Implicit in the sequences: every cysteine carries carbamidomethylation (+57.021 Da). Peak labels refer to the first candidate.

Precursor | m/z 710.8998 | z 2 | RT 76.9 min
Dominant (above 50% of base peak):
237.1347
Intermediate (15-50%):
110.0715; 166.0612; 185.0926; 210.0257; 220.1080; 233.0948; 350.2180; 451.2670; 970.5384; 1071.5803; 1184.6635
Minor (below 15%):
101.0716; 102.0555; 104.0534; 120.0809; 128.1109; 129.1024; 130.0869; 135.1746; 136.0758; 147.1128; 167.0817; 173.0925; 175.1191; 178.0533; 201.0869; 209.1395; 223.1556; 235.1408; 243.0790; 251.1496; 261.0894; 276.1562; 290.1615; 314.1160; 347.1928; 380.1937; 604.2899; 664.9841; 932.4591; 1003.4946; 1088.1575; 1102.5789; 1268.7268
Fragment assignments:
175.1191 y1
970.5384 y9
1071.5803 y10
1184.6635 y11
237.1347 b2
350.2180 b3
451.2670 b4
209.1395 a2
173.0925 internal AT
223.1556 internal HI-28
251.1496 internal HI
101.0716 imm(Q)
102.0555 imm(E)
110.0715 imm(H)
Plausible peptides: {"VHITPQGLVATER": "very likely, 90%"}
Modifications: none
Formula: C62H105N19O19
Precursor error: +1.1 ppm
Matched intensity: 57%
Bond coverage: 4 of 12
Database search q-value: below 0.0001
Source protein: Uncharacterized protein (LtaPh_3538400, A0A640KV72)
Protein positions: 31-43
Organism: Leishmania tarentolae
Precursor neutral mass: 1419.785 Da
Order not shown by the fragments: V1-H2, P5-E12

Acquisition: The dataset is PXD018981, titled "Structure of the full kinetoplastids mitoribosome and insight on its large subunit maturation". The study covers Leishmania tarentolae and Trypanosoma cruzi cruzi. Proteins were subjected to digestion with trypsin. MS instrument: Q Exactive | fragmentation: HCD.